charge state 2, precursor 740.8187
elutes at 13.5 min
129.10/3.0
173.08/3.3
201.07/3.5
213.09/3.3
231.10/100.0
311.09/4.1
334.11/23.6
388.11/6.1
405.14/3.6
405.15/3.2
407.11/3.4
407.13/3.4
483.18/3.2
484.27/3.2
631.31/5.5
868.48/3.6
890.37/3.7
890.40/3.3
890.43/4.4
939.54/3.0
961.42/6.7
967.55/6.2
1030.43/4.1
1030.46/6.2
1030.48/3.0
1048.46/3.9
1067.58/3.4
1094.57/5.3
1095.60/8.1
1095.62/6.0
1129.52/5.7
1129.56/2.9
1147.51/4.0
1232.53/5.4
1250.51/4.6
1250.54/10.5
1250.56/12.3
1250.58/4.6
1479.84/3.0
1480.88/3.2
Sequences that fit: {"LIQEM[+15.9949]SGDASVCPD": "firm, 99%"}
PTMs: oxidation on M5; Calculated mass: 1479.6221 Da; Matched intensity: 62%; Backbone bonds with an ion: 7 of 13; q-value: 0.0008; Organism: Homo sapiens; Precursor neutral mass: 1479.623 Da
Ion assignments: 201.07 = int. CP; 213.09 = y_2-H2O; 231.10 = y_2; 334.11 = y_3; 484.27 = b_4; 631.31 = b_5; 890.40 = b_8; 961.42 = b_9; 1030.46 = b_10-H2O; 1048.46 = b_10; 1129.52 = b_11-H2O; 1147.51 = b_11; 1232.53 = b_12-H2O; 1250.54 = b_12

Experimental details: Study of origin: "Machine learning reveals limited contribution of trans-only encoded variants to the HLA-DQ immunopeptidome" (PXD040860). This one is from Homo sapiens. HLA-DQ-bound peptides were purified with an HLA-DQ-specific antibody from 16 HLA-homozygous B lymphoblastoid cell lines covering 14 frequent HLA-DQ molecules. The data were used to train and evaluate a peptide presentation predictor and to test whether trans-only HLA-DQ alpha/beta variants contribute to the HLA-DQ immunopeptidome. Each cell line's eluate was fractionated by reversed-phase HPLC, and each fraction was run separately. Recorded for this sample: run type: fraction series; strain: IHW09090; material: HLA-homozygous B lymphoblastoid cells; medium: RPMI with 15% fetal bovine serum and sodium pyruvate; extract: HLA-DQ-bound peptides (SPVL3 antibody affinity eluate); fraction: RP-HPLC fraction 20. Peptides analyzed as is, no protease digest. Spectrometer: TripleTOF 5600.